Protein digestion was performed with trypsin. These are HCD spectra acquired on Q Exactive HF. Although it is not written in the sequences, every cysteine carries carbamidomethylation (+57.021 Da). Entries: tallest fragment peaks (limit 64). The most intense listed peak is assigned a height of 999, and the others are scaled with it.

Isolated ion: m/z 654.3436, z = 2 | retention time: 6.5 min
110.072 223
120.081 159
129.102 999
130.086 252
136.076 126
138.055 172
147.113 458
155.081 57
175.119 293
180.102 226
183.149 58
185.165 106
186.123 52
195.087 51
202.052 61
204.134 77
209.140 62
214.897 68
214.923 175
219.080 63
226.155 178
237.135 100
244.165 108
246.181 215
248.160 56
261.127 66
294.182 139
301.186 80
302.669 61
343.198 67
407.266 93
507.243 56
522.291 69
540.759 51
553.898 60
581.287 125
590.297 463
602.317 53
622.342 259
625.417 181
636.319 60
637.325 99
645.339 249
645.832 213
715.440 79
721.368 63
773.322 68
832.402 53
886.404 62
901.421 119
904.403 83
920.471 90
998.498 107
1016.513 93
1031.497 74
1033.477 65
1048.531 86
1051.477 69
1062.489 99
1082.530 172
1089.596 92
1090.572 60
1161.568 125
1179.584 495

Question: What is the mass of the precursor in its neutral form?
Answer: The value is 1306.673 Da, the product of (m/z − 1.00728) and 2.

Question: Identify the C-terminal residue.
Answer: Residue: lysine (K).

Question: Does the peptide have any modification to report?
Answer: Nope.

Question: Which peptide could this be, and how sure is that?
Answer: KPGMTRDDLFK
Certainty: high, 99%
Runners-up: none

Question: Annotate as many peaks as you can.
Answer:
120.081: immonium F
129.102: y1-H2O
130.086: y1-NH3
147.113: y1
226.155: b2
294.182: y2
407.266: y3
522.291: y4
581.287: b10++
590.297: y10++
637.325: y5
645.339: parent-H2O++
645.832: parent-NH3++
901.421: b8
1082.530: y9
1161.568: b10
1179.584: y10

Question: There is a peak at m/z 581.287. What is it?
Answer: m/z 581.287, ion b10++, the first 10 residues (KPGMTRDDLF), charge 2+.

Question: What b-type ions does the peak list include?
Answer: b2, b8 and b10.